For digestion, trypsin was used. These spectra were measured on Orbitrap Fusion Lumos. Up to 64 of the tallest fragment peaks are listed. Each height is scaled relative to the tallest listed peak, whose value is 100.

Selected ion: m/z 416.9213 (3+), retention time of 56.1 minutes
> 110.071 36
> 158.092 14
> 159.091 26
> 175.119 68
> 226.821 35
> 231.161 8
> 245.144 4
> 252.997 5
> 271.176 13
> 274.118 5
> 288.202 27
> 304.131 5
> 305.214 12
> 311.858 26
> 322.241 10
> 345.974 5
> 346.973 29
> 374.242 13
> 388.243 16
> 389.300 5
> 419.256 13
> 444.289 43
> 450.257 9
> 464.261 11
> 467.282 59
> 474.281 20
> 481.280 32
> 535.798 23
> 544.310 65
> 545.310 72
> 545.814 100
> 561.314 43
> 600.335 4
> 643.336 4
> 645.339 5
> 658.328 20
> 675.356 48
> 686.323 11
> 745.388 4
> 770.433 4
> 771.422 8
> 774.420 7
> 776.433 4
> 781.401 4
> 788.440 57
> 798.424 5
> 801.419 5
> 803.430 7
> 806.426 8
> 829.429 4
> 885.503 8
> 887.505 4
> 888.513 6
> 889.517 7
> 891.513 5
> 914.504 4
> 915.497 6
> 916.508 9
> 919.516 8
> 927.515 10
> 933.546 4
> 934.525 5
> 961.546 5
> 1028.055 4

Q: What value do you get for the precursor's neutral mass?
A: 1247.742 Da, the result of (m/z minus 1.00728) times 3.

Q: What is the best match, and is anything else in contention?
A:
1. [TMTpro]-RLNSWLR, probability 0.99

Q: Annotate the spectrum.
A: 175.12 -> y1, 288.20 -> y2, 474.28 -> y3, 561.31 -> y4, 675.36 -> y5, 788.44 -> y6, 231.16 -> b1^2+, 388.24 -> b4^2+, 961.55 -> b5, 481.28 -> b5^2+, 158.09 -> y1-NH3, 271.18 -> y2-NH3, 658.33 -> y5-NH3, 770.43 -> y6-H2O, 159.09 -> Imm-W, 305.21 -> tag ion

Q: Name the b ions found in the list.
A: b1, b4 and b5.

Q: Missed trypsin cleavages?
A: 1, after R1.

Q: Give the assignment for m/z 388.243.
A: m/z 388.243 is assigned as b4^2+, that is, the first 4 residues (RLNS), charge 2+.